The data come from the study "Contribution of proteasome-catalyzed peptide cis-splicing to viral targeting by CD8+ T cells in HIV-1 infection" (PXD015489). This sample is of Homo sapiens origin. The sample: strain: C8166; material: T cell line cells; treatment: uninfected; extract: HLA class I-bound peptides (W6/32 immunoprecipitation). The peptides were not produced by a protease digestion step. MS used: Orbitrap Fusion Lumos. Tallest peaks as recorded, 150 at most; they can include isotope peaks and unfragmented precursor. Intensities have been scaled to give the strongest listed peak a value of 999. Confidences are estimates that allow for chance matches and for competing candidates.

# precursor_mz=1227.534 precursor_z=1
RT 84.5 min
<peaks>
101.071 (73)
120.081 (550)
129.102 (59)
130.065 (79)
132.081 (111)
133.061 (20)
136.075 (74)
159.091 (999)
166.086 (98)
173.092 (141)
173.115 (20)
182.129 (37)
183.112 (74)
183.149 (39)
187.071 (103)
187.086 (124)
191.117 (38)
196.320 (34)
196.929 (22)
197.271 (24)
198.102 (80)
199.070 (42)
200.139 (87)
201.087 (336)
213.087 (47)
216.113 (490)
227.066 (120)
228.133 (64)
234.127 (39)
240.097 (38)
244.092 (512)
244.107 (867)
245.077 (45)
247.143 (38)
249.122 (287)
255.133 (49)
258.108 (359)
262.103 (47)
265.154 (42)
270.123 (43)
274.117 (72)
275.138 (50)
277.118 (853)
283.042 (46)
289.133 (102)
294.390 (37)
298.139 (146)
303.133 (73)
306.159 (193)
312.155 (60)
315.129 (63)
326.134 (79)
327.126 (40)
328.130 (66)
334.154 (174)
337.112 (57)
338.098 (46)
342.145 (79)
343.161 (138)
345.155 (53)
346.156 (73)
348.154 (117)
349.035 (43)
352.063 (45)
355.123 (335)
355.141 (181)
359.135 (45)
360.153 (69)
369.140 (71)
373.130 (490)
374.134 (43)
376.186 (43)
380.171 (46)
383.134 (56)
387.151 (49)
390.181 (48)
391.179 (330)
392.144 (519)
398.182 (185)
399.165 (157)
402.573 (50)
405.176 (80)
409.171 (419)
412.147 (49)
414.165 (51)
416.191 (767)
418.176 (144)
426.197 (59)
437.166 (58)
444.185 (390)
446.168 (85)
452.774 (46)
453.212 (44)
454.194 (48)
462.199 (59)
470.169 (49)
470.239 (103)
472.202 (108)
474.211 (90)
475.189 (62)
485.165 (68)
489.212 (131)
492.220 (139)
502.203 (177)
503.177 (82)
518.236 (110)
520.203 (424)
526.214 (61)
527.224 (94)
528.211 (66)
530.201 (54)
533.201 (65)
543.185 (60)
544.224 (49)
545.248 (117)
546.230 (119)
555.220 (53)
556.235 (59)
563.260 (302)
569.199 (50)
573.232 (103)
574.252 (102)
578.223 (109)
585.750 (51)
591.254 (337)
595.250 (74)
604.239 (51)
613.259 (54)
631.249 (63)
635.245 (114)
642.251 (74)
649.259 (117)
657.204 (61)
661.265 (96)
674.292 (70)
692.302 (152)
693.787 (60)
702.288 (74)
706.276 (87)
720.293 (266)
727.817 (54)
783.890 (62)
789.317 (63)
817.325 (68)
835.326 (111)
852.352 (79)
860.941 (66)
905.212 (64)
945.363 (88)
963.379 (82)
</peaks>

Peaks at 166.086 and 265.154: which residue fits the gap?
For a gap of 99.068, the match is valine (V), with residue mass 99.068.

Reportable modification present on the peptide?
No, none to report.

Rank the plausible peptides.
{"AEGWFEDQVF": "99%"}

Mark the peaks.
159.09 immonium W, 416.19 a4, 120.08 immonium F, 392.14 internal FED, 520.20 internal FEDQ, 444.19 b4, 258.11 b3, 591.25 b5, 201.09 b2, 563.26 a5, 720.29 b6, 692.30 a6, 173.09 a2, 343.16 internal DQV, 835.33 b7, 578.22 internal WFED, 472.20 internal EDQV, 166.09 y1, 945.36 b8-H2O, 963.38 b8, 702.29 b6-H2O, 101.07 immonium Q, 374.13 internal FED-H2O, 265.15 y2, 247.14 y2-H2O

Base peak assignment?
The signal at m/z 159.091 corresponds to immonium W, namely the immonium ion of tryptophan.

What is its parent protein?
DNA polymerase epsilon subunit 2 (POLE2, P56282), residues 226 to 235.

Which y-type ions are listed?
y1 and y2.

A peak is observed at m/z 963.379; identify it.
Ion: b8. m/z: 963.379. Corresponds to the first 8 residues (AEGWFEDQ), charge 1+.